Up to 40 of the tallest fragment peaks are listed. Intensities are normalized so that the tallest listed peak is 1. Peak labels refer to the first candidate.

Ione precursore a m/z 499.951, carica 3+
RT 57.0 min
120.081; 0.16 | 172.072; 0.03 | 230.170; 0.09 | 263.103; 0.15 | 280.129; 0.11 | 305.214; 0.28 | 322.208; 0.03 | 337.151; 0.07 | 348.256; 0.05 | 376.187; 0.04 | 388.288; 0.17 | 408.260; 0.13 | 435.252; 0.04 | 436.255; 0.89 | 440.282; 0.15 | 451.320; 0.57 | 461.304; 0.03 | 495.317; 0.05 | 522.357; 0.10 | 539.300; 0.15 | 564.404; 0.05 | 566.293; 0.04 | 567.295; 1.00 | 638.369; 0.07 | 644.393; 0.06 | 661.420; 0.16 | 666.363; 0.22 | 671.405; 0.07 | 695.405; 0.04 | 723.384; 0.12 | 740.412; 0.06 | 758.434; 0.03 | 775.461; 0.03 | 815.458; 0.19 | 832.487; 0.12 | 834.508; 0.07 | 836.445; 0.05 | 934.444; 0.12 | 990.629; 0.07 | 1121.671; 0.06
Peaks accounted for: 172.072: int(GN), 305.214: whole tag, 408.260: a1, 436.255: b1, 451.320: y1, 539.300: a2, 564.404: y2, 567.295: b2, 638.369: a3, 644.393: y3-NH3, 661.420: y3, 666.363: b3, 723.384: b4, 758.434: y4-NH3, 775.461: y4, 815.458: y5-NH3, 832.487: y5, 934.444: b6
Leading candidate: (tmtpro)-MMVGNN(-nh3)LK(tmtpro)
Confidence: fair
Close rivals: none in contention
Measured neutral mass: 1496.831 Da

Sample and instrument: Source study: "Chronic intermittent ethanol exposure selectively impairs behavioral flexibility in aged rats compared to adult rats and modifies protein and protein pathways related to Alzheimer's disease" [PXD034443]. organism=Rattus norvegicus. The sample: material: hippocampus; time: young adult (8 weeks old at start); tmt mix: ethanol gavage and water gavage rats; fraction: 17. Cleavage enzyme: trypsin. The mass spectrometer used for acquisition was Q Exactive HF.